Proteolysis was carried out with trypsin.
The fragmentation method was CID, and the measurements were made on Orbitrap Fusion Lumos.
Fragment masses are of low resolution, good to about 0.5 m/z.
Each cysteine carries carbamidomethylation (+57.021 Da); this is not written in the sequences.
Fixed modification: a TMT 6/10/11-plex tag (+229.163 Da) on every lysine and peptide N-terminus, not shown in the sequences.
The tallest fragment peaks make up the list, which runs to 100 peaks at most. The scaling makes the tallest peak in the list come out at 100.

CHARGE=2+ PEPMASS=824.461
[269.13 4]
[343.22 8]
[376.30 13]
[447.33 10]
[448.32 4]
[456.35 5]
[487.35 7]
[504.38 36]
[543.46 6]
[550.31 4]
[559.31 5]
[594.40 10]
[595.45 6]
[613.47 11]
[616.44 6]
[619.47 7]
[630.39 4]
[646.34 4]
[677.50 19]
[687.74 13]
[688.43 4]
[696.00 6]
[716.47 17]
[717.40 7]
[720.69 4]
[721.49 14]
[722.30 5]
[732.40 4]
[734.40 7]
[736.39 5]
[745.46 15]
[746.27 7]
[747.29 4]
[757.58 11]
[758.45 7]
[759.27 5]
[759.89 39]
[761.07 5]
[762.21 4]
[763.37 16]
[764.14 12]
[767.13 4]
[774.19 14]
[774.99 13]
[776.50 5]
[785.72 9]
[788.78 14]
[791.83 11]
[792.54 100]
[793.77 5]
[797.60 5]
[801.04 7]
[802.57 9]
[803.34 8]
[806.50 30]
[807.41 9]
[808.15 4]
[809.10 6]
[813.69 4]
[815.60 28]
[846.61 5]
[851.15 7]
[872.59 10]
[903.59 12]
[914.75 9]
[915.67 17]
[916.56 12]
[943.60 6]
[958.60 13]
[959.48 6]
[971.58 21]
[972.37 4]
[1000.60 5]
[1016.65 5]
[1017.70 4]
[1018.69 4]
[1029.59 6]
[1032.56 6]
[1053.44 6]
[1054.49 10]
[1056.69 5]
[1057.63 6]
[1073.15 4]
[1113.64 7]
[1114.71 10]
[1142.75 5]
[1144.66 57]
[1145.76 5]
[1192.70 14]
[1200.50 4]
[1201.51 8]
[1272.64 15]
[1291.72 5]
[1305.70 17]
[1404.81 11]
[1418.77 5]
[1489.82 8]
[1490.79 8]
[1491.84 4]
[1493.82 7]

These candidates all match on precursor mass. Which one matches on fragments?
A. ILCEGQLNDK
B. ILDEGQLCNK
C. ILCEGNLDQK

C - ILCEGNLDQK. Match counts for b and y ions: 12 for A, 8 for B and 18 for C.

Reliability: 0.99
Annotation:
ion	m/z
b8	1144.66
y2	504.38
precursor-H2O^2	815.60
y9	1305.70
b4	745.46
b9	1272.64
y8	1192.70
y1	376.30
b6	916.56
y6	903.59
b5	802.57
b1	343.22
y3	619.47
y2-NH3	487.35
b4 iso1	746.27
b7	1029.59
y7	1032.56
b3	616.44
b2	456.35
b8 iso1	1145.76
y5	846.61
y4	732.40